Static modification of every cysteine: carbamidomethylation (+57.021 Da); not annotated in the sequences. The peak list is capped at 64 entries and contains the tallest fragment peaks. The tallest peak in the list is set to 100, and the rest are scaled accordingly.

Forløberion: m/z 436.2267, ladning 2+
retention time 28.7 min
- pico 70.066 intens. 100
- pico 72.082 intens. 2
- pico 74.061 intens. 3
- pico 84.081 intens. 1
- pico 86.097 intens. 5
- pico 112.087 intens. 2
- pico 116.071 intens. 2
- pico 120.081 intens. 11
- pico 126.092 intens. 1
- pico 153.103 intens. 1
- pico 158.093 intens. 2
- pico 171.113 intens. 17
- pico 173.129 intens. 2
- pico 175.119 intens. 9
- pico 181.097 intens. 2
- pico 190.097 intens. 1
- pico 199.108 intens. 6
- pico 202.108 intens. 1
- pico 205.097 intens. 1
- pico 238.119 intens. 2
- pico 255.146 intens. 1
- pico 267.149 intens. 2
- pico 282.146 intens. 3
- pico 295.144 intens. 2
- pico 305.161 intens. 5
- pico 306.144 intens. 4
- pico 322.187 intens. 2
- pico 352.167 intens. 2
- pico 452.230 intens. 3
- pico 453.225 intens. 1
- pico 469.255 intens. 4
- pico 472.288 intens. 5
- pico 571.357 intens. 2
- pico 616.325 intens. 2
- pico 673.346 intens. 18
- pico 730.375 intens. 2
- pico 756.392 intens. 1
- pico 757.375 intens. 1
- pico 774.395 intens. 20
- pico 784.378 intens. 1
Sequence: PTGFFFR (confidence 0.90)
Backbone bonds with an ion: 6 of 6 | Observed mass: 870.439 Da
Annotated peaks:
- y1, 175.119
- y2, 322.187
- y3, 469.255
- y4, 616.325
- y5, 673.346
- y6, 774.395
- b2, 199.108
- y1-NH3, 158.093
- y2-NH3, 305.161
- y3-NH3, 452.230
- y6-NH3, 757.375
- b2-H2O, 181.097
- b3-H2O, 238.119
- a2, 171.113
- int(GF), 205.097
- int(FF-CO), 267.149
- int(FF), 295.144
- int(TGF), 306.144
- int(GFF), 352.167
- immonium P, 70.066
- immonium T, 74.061
- immonium R-NH3, 112.087
- immonium F, 120.081

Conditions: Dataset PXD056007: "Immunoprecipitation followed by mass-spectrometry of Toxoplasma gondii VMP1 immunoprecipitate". organism=Toxoplasma gondii RH. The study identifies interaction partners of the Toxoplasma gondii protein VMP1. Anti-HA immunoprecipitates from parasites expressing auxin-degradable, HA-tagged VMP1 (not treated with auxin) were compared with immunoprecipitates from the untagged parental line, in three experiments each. Sample conditions: strain: RH TIR1; material: tachyzoites grown in human foreskin fibroblasts; genotype: VMP1 auxin-inducible degron, HA-tagged; treatment: no auxin (IAA); time: 48 h post-infection; extract: anti-HA immunoprecipitate. Proteins were subjected to digestion with trypsin. Measured on Q Exactive HF (HCD).